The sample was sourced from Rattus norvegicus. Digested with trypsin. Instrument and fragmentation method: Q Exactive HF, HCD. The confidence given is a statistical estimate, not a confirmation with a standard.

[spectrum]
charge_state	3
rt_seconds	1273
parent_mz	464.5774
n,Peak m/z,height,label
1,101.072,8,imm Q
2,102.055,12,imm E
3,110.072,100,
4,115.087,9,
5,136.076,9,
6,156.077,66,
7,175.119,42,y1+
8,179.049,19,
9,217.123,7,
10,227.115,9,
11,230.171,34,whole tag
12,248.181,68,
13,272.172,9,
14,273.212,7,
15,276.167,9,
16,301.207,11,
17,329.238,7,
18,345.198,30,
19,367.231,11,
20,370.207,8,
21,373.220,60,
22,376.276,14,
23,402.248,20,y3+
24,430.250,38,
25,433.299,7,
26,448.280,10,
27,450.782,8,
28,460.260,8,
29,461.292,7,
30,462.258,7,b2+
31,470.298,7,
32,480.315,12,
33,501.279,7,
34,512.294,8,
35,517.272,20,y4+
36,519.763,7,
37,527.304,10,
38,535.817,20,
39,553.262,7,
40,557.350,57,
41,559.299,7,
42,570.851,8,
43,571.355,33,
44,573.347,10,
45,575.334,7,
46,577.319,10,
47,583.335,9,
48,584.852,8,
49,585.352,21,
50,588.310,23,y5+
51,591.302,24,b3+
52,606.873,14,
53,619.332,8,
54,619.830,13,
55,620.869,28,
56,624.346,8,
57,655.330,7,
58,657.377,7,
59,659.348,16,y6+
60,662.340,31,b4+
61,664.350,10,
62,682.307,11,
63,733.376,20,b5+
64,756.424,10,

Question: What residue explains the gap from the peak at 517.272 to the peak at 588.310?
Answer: The peaks are 71.038 apart, matching alanine (A) with residue mass 71.037.

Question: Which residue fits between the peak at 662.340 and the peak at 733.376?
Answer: Taking the difference yields 71.036, in agreement with alanine (A), residue mass 71.037.

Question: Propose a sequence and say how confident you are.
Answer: (+229.16)-MTEAAAADVQR
Confidence: very high

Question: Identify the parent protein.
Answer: Cytosolic non-specific dipeptidase (Cndp2, Q6Q0N1), residues 44 to 54.

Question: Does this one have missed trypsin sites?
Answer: None.

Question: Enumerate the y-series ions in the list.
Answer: y1, y3, y4, y5 and y6.

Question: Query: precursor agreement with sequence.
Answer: The expected m/z is 464.5765, making the error +1.9 ppm.